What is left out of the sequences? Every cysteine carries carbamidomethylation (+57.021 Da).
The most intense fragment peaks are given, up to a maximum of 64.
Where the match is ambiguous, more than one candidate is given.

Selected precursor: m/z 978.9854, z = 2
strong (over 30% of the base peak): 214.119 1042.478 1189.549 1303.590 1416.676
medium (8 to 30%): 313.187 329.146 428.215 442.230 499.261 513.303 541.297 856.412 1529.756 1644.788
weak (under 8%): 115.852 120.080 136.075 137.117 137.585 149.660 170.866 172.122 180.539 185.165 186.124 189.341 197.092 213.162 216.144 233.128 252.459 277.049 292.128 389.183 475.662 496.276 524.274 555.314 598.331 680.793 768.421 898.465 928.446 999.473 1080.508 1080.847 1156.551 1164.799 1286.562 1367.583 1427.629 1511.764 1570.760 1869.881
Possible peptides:
- VNVDIINFGEEEVNTEK[Label:13C(6)15N(2)] 0.99
Mods: a heavy SILAC label on K17
Molecular formula: C78[13C]6H133N19[15N]2O32
Calculated monoisotopic mass: 1955.9568 Da
Share of listed intensity explained: 81%
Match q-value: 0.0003
Order taken from the database: V1-N2, G9-E10, N14-K17
Labelled peaks: 120.08 [immonium F] | 137.12 [y1-H2O] | 186.12 [a2] | 197.09 [b2-NH3] | 214.12 [b2] | 313.19 [b3] | 329.15 [internal NVD] | 428.22 [b4] | 442.23 [internal NVDI] | 499.26 [y4] | 513.30 [a5] | 524.27 [b5-NH3] | 541.30 [b5] | 598.33 [y5] | 768.42 [b7] | 856.41 [y7] | 898.47 [b8-NH3] | 1042.48 [y9] | 1189.55 [y10] | 1286.56 [y11-NH3] | 1303.59 [y11] | 1416.68 [y12] | 1529.76 [y13] | 1644.79 [y14]

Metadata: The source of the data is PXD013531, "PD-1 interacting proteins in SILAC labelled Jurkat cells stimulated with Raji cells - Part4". The sample under study is from Homo sapiens. Conditions of this sample: strain: Jurkat T cells with heavy-labelled Raji B cells; material: PD-1-OST affinity-purified complexes from cell lysate; extract: Strep-Tactin affinity purification. The protease here was trypsin. Acquired on Orbitrap Fusion Lumos. Where isotope peaks gave a fragment's charge, it was converted to its singly charged m/z.